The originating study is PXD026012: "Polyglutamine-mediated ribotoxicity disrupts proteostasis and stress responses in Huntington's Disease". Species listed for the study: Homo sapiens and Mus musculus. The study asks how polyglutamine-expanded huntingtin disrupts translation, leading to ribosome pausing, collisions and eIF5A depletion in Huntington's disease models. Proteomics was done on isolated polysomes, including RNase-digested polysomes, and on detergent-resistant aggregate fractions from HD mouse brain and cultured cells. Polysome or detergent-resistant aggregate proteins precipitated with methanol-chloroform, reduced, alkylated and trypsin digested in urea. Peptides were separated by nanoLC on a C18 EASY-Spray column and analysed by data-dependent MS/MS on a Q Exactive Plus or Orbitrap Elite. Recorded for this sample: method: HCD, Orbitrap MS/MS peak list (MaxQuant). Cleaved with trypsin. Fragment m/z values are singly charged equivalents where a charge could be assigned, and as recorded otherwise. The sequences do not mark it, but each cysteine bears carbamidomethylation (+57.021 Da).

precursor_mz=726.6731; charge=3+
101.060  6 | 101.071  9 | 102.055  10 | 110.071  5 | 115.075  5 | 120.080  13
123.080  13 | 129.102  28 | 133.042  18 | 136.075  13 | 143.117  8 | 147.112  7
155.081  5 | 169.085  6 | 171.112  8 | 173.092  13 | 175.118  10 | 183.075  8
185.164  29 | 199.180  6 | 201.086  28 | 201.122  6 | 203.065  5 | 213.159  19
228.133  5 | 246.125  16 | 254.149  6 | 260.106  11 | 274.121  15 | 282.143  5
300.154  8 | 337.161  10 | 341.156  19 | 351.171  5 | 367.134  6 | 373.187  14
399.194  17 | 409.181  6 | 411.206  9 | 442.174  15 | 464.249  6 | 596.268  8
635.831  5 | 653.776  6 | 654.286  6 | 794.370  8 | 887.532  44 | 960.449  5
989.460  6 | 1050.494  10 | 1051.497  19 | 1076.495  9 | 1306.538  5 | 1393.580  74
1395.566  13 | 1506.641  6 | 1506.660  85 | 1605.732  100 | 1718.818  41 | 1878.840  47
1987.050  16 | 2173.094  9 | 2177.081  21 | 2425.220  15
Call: no peptide assigned